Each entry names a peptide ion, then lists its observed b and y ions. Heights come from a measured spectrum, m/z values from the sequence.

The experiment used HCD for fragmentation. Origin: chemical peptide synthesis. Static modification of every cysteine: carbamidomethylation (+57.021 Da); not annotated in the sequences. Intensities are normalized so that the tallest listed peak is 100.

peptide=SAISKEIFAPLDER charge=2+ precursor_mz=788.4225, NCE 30
1417.769|1 y12
1304.684|36 y11
1272.683|7 b12
1217.652|23 y10
1157.656|1 b11
1089.557|98 y9
960.515|81 y8
947.520|13 b9
876.483|10 b8
847.431|100 y7
744.906|3 y13²⁺
729.414|22 b7
709.388|11 y12²⁺
701.367|6 b13²⁺
700.362|56 y6
652.846|23 y11²⁺
629.325|53 y5
616.330|44 b6
609.330|20 y10²⁺
532.273|1 y4
487.287|9 b5
419.188|4 y3
359.193|20 b4
304.162|83 y2
272.160|23 b3
175.119|13 y1
159.076|10 b2

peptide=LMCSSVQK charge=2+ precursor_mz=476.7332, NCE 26
839.375|24 y7
806.354|1 b7
708.334|100 y6
548.304|16 y5
461.272|4 y4
420.191|15 y7²⁺
405.162|5 b3
374.240|1 y3
354.671|12 y6²⁺
275.171|3 y2
245.132|18 b2
147.113|4 y1

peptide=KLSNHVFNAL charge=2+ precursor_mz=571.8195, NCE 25
1014.537|5 y9
1011.537|3 b9
940.500|7 b8
901.453|6 y8
826.457|13 b7
814.421|1 y7
700.378|2 y6
679.389|18 b6
580.320|10 b5
563.319|57 y5
506.272|100 b9²⁺
470.754|49 b8²⁺
464.250|8 y4
443.261|2 b4
413.732|7 b7²⁺
340.198|4 b6²⁺
329.218|1 b3
317.182|8 y3
290.664|2 b5²⁺
242.186|3 b2
203.139|10 y2
132.102|5 y1

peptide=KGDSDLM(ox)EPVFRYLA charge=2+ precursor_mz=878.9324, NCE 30
1456.714|5 y12
1369.682|3 y11
1254.655|15 y10
1235.561|3 b11
1141.571|16 y9
1088.493|6 b10
994.536|34 y8
892.372|20 b8
865.493|100 y7
834.409|35 b14²⁺
777.867|15 b13²⁺
768.440|4 y6
763.329|8 b7
696.335|20 b12²⁺
669.372|16 y5
616.294|19 b6
522.303|15 y4
503.210|40 b5
388.183|7 b4
366.202|1 y3
301.151|25 b3
203.139|3 y2
186.124|7 b2

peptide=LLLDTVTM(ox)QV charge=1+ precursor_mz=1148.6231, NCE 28
1035.539|2 y9
1031.544|29 b9
922.455|14 y8
903.486|21 b8
809.371|7 y7
756.450|29 b7
694.344|20 y6
655.403|38 b6
593.296|18 y5
556.334|38 b5
494.228|100 y4
455.286|25 b4
393.180|48 y3
340.259|8 b3
246.145|42 y2
227.175|17 b2

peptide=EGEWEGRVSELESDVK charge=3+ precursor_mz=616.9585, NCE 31
1005.510|4 y9
906.441|12 y8
860.413|19 y15²⁺
831.902|8 y14²⁺
819.409|17 y7
767.381|64 y13²⁺
690.367|16 y6
674.341|86 y12²⁺
609.820|100 y11²⁺
577.283|17 y5
448.240|16 y4
361.208|2 y3
246.181|52 y2
187.071|9 b2
147.113|27 y1

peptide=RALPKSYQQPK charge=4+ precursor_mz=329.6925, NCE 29
750.378|14 y6
566.377|14 b5
472.769|6 b8²⁺
408.740|13 b7²⁺
341.230|32 b3
327.208|6 b6²⁺
244.166|43 y2
228.146|100 b2
147.113|18 y1